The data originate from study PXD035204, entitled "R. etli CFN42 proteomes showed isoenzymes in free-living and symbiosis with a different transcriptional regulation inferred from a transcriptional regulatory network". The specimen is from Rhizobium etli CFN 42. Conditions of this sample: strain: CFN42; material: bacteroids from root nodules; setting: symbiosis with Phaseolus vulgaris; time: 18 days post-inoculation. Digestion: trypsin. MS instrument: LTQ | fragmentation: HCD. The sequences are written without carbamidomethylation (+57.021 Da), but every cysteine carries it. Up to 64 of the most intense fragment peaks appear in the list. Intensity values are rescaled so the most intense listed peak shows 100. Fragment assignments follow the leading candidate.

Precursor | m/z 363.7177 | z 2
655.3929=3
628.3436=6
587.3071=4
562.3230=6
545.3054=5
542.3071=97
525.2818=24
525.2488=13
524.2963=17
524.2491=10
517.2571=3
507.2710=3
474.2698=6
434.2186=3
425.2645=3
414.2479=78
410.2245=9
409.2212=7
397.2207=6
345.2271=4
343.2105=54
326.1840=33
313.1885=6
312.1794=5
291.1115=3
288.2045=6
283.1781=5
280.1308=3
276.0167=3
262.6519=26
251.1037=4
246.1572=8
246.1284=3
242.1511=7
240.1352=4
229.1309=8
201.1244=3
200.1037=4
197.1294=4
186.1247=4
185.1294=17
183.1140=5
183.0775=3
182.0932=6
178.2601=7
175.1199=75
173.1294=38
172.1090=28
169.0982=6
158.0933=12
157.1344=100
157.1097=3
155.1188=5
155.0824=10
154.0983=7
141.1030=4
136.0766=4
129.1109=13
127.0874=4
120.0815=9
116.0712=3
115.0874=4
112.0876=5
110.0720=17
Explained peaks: 175.1199 [y1 +R]; 246.1572 [y2 +A]; 343.2105 [y3 +P]; 414.2479 [y4 +A]; 542.3071 [y5 +Q]; 655.3929 [y6 +L]; 185.1294 [b2 +AL]; 313.1885 [b3 +Q]; 157.1097 [y1-H2O]; 158.0933 [y1-NH3]; 229.1309 [y2-NH3]; 326.1840 [y3-NH3]; 397.2207 [y4-NH3]; 525.2818 [y5-NH3]; 157.1344 [a2]; 141.1030 [internal-AP-CO]; 169.0982 [internal-AP]; 172.1090 [internal-QA-CO]; 200.1037 [internal-QA]; 240.1352 [internal-APA]; 242.1511 [internal-LQ]; 112.0876 [R-NH3 immonium]
Candidates, best first:
* ALQAPAR - 99%
Elemental formula: C31H55N11O9
Calculated monoisotopic mass: 725.4184 Da
Mass error: +3.3 ppm
Explained intensity: 66%
Bonds covered: 6 of 6
Taxon: Rhizobium etli
Observed mass: 725.421 Da